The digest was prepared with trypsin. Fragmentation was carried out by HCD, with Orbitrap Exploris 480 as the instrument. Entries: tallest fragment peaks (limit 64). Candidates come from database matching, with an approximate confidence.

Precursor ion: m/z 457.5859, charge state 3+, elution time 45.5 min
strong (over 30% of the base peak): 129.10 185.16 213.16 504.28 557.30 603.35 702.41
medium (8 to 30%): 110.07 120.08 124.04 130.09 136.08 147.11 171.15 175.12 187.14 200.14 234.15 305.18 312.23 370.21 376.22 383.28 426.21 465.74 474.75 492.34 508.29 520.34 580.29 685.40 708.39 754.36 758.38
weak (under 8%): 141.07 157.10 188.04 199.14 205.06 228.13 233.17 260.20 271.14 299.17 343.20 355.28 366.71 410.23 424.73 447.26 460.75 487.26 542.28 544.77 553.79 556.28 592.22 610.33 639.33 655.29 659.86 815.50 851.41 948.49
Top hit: RLLHPDSEYLK
ID confidence: 0.99
Modifications: none
Molecular formula: C62H99N17O18
Monoisotopic mass: 1369.7354 Da
Precursor error: +0.3 ppm
Explained intensity: 31%
Cleavages seen: 8 of 10
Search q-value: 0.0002
Precursor neutral mass: 1369.736 Da
Cleavage: one end was not made by the enzyme
Order taken from the database: R1-L3
Peak identities: 110.07 imm. H, 129.10 y1-H2O, 130.09 y1-NH3, 136.08 imm. Y, 147.11 y1, 260.20 y2, 355.28 a3, 366.71 b6(2+), 383.28 b3, 410.23 b7(2+), 426.21 y7(2+), 465.74 b8-H2O(2+), 474.75 b8(2+), 492.34 a4, 520.34 b4, 542.28 y9-H2O(2+), 556.28 b9(2+), 592.22 internal PDSEY, 639.33 y5, 754.36 y6, 851.41 y7, 948.49 b8